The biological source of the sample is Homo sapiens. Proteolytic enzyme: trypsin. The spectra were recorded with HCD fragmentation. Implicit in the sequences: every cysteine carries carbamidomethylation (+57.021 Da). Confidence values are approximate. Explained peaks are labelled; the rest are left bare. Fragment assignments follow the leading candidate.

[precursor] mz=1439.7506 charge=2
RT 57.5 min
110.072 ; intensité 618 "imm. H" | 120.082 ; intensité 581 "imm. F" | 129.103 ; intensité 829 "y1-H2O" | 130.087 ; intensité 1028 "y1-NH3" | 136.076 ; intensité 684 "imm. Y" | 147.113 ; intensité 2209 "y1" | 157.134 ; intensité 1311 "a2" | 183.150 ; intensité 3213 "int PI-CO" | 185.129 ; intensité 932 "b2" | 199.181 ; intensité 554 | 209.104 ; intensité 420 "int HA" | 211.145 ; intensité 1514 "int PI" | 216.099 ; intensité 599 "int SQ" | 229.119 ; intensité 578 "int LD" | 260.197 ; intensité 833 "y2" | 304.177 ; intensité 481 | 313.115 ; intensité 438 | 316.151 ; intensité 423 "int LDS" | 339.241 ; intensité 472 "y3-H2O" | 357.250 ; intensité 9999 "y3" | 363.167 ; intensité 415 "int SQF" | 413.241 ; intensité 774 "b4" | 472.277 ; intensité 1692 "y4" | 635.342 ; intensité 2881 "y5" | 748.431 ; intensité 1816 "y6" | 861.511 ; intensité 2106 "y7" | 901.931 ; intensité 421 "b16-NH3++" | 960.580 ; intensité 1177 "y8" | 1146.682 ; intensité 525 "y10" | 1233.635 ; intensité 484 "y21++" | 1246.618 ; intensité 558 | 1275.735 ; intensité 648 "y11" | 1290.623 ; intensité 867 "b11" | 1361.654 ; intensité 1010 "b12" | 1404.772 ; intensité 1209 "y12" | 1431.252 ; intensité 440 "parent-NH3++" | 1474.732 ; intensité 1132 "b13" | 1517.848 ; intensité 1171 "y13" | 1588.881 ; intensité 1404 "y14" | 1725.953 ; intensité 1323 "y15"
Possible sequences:
#1 ALLDSQFSYQHAIEESVVLIYDPIK, probability 99%
Modified residues: none
Molecular formula: C133H204N30O41
Theoretical neutral mass: 2877.4800 Da
Mass error: +2.3 ppm
Explained intensity: 96%
Protein: Eukaryotic translation initiation factor 3 subunit H (EIF3H, O15372)
Residues: 132-156
Organism: Homo sapiens
Neutral mass: 2877.487 Da
Residues the ladder does not order: A1-L2, L3-D4, S5-Q10, S16-V17